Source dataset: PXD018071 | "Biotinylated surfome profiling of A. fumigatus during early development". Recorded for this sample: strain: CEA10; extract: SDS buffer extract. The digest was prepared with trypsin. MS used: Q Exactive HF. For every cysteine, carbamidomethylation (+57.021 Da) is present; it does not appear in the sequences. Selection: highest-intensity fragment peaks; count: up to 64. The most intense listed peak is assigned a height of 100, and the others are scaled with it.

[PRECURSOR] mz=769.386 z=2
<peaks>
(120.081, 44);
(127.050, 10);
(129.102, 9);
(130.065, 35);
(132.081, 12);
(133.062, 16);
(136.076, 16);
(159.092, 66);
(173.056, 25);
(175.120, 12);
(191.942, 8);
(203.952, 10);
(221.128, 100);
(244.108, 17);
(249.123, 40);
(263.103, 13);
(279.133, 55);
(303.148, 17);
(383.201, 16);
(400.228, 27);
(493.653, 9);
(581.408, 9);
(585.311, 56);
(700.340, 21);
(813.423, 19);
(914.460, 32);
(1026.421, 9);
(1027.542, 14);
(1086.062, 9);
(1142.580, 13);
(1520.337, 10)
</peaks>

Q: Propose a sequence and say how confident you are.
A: TFFDITIDGQPAGR, 99%

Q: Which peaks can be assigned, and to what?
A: 175.120 is y_1, 400.228 is y_4, 585.311 is y_6, 700.340 is y_7, 813.423 is y_8, 914.460 is y_9, 1027.542 is y_10, 1142.580 is y_11, 249.123 is b_2, 383.201 is y_4-NH3, 221.128 is a_2, 173.056 is internal DG, 263.103 is internal FD, 120.081 is F immonium

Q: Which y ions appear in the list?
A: y1, y4, y6, y7, y8, y9, y10 and y11.

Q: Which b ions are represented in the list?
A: b2.

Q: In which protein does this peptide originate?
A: Peptidyl-prolyl cis-trans isomerase (asp f 27, Q1RQJ2), residues 5 to 18.